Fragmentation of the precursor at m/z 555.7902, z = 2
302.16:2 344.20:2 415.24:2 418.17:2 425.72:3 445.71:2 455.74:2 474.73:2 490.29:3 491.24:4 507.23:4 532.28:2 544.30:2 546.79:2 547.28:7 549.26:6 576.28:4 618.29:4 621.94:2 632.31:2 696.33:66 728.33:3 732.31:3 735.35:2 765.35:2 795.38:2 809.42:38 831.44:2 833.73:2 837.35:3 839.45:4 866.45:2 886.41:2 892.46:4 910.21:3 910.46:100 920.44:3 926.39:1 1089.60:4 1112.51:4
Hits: {"SITLFEWSK": "99%"}
Chemical formula: C53H79N11O15
Calculated mass: 1109.5757 Da
Share of listed intensity explained: 76%
Protein match: Carbohydrate-binding module family 50 protein (PDIGIT_LOCUS15108, A0A9W4UX01)
Annotated peaks:
302.16 2 b3+
344.20 2 ?
415.24 2 b4+
418.17 2 ?
425.72 3 ?
445.71 2 ?
455.74 2 y7++
474.73 2 ?
490.29 3 ?
491.24 4 ?
507.23 4 ?
532.28 2 ?
544.30 2 b5-H2O+
546.79 2 precursor-H2O++
547.28 7 precursor-NH3++
549.26 6 y4+
576.28 4 internal LFEW
618.29 4 ?
621.94 2 ?
632.31 2 ?
696.33 66 y5+
728.33 3 ?
732.31 3 ?
735.35 2 ?
765.35 2 ?
795.38 2 ?
809.42 38 y6+
831.44 2 ?
833.73 2 ?
837.35 3 ?
839.45 4 ?
866.45 2 ?
886.41 2 ?
892.46 4 y7-H2O+
910.21 3 ?
910.46 100 y7+
920.44 3 ?
926.39 1 ?
1089.60 4 ?
1112.51 4 ?

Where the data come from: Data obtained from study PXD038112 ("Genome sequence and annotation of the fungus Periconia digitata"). organism=Periconia digitata. The sample: strain: Y3 (CNCM I-4278); material: mycelium. Proteins were cut into peptides with trypsin. Instrument for these spectra: timsTOF Pro.